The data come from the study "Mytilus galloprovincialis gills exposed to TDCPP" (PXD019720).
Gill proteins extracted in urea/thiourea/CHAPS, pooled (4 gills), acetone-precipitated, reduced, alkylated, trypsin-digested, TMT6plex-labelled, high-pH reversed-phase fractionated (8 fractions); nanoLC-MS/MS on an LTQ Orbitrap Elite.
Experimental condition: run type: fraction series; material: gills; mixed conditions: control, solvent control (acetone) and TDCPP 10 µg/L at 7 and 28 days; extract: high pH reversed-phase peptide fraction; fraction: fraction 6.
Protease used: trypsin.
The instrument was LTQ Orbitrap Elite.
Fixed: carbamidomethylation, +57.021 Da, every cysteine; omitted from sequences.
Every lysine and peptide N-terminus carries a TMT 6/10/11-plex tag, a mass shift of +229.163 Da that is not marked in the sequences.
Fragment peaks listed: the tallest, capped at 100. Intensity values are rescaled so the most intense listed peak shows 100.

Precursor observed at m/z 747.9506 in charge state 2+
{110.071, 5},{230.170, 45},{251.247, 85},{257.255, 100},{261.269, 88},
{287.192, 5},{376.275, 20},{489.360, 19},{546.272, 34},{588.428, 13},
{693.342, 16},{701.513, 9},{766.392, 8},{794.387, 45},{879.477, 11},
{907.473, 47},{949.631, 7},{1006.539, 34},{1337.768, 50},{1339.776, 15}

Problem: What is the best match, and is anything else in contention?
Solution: GSGDFTLVLK
Match confidence: 0.99

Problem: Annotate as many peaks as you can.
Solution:
376.275	y1
489.360	y2
588.428	y3
701.513	y4
949.631	y6
287.192	b1
546.272	b4
693.342	b5
794.387	b6
907.473	b7
1006.539	b8
766.392	a6
879.477	a7
230.170	cleaved tag

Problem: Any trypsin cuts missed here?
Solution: No.

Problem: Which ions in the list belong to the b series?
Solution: b1, b4, b5, b6, b7 and b8.